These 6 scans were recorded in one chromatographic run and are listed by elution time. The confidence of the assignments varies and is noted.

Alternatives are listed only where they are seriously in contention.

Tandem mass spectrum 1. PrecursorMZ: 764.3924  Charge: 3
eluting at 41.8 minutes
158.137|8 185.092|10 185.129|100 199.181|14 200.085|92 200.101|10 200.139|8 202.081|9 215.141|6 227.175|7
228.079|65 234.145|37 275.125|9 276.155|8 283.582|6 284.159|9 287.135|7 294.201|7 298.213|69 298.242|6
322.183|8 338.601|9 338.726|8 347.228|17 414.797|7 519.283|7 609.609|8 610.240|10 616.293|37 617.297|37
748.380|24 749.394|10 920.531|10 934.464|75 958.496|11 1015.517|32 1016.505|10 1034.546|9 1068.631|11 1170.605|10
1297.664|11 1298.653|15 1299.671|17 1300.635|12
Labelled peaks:
  234.145 y2
  347.228 y3
  748.380 y7
  934.464 y8
  185.129 b2
  298.213 b3
  1015.517 y9-H2O
  1016.505 y9-NH3
  199.181 internal IL-CO
  200.101 internal AQ
  215.141 internal IT
  227.175 internal IL
  287.135 internal SAQ
Rank 1: AILITHGHYDHVWDSAQLSK (very likely, 90%)
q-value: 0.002; Precursor neutral mass: 2290.155 Da

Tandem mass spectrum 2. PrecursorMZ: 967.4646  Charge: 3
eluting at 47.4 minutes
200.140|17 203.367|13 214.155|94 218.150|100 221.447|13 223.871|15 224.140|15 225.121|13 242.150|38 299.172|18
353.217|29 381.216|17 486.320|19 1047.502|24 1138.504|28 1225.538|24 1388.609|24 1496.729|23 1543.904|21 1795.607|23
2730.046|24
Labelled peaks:
  218.150 y2
  1138.504 y10
  1225.538 y11
  1388.609 y12
  242.150 b2
  299.172 b3
  200.140 y2-H2O
  224.140 b2-H2O
  225.121 b2-NH3
  381.216 b4-NH3
  214.155 a2
Rank 1: QLGVFGERPIANTEYSGDYAQRDDAK (toss-up, 60%)
Precursor neutral mass: 2899.372 Da

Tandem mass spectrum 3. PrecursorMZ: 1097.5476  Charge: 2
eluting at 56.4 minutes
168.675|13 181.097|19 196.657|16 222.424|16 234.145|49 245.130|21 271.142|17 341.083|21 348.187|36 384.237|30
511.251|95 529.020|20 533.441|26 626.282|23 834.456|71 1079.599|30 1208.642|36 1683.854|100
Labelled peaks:
  234.145 y2
  348.187 y3
  511.251 y4
  626.282 y5
  384.237 b3
  1079.599 b10
  1208.642 b11
  1683.854 b15
Rank 1: NLRPSIGQNVEFNVDYNSK (very likely, 90%)
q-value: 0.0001; Precursor neutral mass: 2193.081 Da

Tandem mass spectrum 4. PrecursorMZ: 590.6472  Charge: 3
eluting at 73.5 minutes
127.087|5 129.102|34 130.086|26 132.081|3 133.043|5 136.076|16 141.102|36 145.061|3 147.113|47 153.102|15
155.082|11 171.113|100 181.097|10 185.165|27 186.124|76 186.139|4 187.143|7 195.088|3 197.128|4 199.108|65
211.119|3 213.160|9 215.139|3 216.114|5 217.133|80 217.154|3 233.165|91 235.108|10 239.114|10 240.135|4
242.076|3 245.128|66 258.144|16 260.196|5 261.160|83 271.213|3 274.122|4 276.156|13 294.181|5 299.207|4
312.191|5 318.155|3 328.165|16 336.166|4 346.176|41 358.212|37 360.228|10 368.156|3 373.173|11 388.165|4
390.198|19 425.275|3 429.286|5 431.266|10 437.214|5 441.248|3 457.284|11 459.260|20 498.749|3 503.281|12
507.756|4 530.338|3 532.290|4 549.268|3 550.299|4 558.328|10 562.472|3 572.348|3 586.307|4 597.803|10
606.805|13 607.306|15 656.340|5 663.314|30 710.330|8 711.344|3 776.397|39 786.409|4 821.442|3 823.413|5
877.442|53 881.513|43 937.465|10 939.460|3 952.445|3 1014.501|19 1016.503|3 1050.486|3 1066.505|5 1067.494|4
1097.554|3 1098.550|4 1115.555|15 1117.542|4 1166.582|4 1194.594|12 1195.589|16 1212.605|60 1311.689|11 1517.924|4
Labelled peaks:
  147.113 y1
  276.156 y2
  390.198 y3
  503.281 y4
  663.314 y5
  776.397 y6
  877.442 y7
  1014.501 y8
  507.756 y8++
  1115.555 y9
  1212.605 y10
  606.805 y10++
  656.340 y11++
  786.409 y13++
  199.108 b2
  346.176 b3
  459.260 b4
  558.328 b5
  129.102 y1-H2O
  130.086 y1-NH3
  258.144 y2-H2O
  373.173 y3-NH3
  498.749 y8-H2O++
  549.268 y9-H2O++
  1194.594 y10-H2O
  597.803 y10-H2O++
  181.097 b2-H2O
  328.165 b3-H2O
  441.248 b4-H2O
  171.113 a2
  431.266 a4
  530.338 a5
  185.165 internal IV-CO
  187.143 internal TL-CO
  197.128 internal VP
  211.119 internal TH-CO
  213.160 internal IV
  215.139 internal TL
  217.133 internal PF-CO
  233.165 internal FI-CO
  239.114 internal TH
  245.128 internal PF
  261.160 internal FI
  274.122 internal LC[Carbamidomethyl]
  318.155 internal PTH-H2O
  336.166 internal PTH
  358.212 internal PFI
  360.228 internal FIV
  388.165 internal C[Carbamidomethyl]LN
  437.214 internal PTHT
  457.284 internal PFIV
  550.299 internal PTHTL
  710.330 internal PTHTLC[Carbamidomethyl]
  133.043 immonium C(cam)
  607.306 y10++ 13C
  1195.589 y10-H2O 13C
Rank 1: TPFIVPTHTLC[Carbamidomethyl]LNEK (near certain, 99%)
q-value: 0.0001; Precursor neutral mass: 1768.920 Da

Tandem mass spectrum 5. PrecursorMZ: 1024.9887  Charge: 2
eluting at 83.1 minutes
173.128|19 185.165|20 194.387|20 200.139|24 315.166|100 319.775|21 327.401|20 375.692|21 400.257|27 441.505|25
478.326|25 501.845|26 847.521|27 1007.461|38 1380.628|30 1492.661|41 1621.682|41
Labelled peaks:
  1492.661 y13
  315.166 b3
  173.128 a2
Rank 1: SLNIELC[Carbamidomethyl]NVSENNAC[Carbamidomethyl]ALK (toss-up, 60%)
Precursor neutral mass: 2047.963 Da

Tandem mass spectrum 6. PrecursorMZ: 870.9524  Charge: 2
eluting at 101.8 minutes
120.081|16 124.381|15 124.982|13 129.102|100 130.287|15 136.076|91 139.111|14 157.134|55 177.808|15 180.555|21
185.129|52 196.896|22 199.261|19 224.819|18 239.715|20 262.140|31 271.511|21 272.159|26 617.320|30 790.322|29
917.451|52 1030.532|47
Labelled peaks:
  262.140 y2
  617.320 y6
  917.451 y8
  1030.532 y9
  185.129 b2
  272.159 b3
  157.134 a2
  136.076 immonium Y
Rank 1: ALSYYLLYHGANLKD (very likely, 90%)
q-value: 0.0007; Precursor neutral mass: 1739.890 Da

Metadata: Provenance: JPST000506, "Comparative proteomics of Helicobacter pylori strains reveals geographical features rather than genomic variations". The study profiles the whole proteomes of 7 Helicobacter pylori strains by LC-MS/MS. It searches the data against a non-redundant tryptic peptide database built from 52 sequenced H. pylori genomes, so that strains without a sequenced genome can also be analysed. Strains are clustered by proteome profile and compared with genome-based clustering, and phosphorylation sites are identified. Experimental condition: organism: Helicobacter pylori. Protease for the digest: trypsin.